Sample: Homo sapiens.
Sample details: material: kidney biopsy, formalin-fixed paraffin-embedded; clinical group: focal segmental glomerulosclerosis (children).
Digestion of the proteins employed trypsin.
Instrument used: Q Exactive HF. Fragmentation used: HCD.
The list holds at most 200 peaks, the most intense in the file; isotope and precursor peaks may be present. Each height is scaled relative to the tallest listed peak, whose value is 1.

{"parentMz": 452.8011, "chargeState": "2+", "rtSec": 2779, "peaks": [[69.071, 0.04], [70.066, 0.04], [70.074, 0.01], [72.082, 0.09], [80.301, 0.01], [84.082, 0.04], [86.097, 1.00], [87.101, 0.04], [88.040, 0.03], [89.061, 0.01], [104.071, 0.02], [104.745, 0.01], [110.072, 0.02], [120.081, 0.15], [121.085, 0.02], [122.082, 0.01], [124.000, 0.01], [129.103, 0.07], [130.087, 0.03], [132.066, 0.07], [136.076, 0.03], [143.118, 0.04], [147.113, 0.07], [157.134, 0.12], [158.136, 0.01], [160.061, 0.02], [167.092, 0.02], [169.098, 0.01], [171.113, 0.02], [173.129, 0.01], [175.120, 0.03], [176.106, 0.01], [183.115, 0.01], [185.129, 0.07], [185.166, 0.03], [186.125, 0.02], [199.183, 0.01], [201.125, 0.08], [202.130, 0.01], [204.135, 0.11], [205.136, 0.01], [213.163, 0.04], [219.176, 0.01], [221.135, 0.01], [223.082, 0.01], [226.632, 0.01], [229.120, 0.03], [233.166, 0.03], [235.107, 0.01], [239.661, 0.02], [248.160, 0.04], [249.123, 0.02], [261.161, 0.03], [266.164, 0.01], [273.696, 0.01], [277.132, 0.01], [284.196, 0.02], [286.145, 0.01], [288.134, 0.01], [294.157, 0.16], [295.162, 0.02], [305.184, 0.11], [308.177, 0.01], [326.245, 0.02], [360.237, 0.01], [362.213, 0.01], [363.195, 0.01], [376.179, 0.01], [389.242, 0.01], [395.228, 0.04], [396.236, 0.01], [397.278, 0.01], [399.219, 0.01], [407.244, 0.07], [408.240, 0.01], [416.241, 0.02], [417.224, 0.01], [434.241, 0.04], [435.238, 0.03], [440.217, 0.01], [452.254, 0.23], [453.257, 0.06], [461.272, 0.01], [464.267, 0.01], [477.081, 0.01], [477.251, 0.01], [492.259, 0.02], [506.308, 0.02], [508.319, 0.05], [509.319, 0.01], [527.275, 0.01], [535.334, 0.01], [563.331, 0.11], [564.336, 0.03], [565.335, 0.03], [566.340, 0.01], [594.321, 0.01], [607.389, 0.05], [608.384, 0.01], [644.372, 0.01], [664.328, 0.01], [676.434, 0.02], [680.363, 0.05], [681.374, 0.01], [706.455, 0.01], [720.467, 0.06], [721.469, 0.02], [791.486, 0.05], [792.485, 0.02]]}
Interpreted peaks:
72.082	imm. V
84.082	imm. K-NH3
86.097	imm. L/I
87.101	imm. L/I isotope
120.081	imm. F
121.085	imm. F isotope
129.103	y1-H2O+
130.087	y1-NH3+
147.113	y1+
157.134	a2+
158.136	a2+ isotope
185.129	b2+
185.166	int(IV-CO)
213.163	int(IV)
233.166	int(LF-CO)
248.160	y2+
249.123	int(FT)
261.161	int(LF)
284.196	int(AIV)
326.245	int(IVL)
395.228	y3+
397.278	b4+
508.319	y4+
509.319	y4+ isotope
607.389	y5+
720.467	y6+
721.469	y6+ isotope
Call: LAIVLFTK
Confidence: confident, 99%
Close rivals: -
Formula: C45H77N9O10 | Explained intensity: 49% | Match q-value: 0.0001 | Taxon: Homo sapiens | Neutral mass: 903.588 Da